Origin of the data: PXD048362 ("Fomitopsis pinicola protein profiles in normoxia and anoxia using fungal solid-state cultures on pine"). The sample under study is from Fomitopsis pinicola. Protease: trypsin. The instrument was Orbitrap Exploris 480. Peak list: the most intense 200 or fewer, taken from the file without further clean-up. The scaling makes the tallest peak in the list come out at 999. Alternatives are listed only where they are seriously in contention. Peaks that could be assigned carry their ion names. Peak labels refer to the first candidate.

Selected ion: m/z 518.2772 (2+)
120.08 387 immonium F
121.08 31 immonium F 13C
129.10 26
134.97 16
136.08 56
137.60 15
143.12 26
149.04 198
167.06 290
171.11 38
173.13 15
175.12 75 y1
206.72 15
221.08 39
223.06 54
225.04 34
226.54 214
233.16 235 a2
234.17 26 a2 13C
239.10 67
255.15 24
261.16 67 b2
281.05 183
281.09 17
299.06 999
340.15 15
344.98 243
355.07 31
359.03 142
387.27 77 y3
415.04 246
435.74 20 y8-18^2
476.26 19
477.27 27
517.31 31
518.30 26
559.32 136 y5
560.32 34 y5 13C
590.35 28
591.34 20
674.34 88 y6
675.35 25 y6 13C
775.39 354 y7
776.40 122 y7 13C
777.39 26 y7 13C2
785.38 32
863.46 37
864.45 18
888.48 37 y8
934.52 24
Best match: FLTDGDVIR - 0.99
Calculated monoisotopic mass: 1034.5397 Da
Explained intensity: 35%
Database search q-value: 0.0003
Source protein: Dolichyl-phosphate-mannose--protein mannosyltransferase (FOMPIDRAFT_71065, S8DQ55)
Observed mass: 1034.540 Da